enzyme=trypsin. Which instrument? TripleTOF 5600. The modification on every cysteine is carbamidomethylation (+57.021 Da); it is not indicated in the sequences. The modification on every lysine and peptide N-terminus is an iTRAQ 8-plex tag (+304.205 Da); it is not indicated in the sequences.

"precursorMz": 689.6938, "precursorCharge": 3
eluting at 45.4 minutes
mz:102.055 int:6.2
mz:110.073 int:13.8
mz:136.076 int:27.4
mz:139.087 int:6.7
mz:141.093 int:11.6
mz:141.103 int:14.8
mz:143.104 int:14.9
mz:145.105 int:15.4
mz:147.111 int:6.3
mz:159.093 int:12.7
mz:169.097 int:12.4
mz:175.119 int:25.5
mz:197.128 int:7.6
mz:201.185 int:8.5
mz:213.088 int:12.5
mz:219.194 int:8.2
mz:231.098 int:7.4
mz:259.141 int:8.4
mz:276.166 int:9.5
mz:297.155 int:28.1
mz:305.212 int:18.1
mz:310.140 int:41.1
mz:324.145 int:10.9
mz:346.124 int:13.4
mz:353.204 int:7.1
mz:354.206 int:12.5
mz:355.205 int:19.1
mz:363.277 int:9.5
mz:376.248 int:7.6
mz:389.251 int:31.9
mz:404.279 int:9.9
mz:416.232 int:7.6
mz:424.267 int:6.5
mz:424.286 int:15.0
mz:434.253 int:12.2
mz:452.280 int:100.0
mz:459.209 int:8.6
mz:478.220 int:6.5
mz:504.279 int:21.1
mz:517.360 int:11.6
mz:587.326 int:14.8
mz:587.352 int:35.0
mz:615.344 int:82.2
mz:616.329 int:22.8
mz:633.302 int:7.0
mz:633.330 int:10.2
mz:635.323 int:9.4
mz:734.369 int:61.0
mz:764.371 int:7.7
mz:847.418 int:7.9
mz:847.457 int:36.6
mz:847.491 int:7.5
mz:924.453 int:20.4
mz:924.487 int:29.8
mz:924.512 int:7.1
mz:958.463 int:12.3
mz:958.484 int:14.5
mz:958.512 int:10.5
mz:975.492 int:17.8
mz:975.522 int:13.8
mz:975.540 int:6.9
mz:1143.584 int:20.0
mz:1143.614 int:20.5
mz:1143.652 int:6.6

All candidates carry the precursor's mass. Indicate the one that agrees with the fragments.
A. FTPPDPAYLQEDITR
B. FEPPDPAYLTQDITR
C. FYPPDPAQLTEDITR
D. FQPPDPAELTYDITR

C, peptide FYPPDPAQLTEDITR. b and y ions matched to peaks: 6 for A, 5 for B, 12 for C and 5 for D.

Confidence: 0.99
Assignments: 102.055 is Imm-E; 136.076 is Imm-Y; 141.103 is int(PA-CO); 169.097 is int(PA); 175.119 is y1; 213.088 is int(PD); 231.098 is int(TE); 259.141 is y2-NH3; 276.166 is y2; 297.155 is int(PAQ); 305.212 is cleaved tag; 310.140 is int(PPD); 346.124 is int(TED); 389.251 is y3; 424.286 is a1; 452.280 is b1; 459.209 is int(LTED); 504.279 is y4; 587.352 is a2; 615.344 is b2; 633.330 is y5; 734.369 is y6; 847.457 is y7; 924.487 is b5; 958.484 is y8-NH3; 975.522 is y8; 1143.614 is y10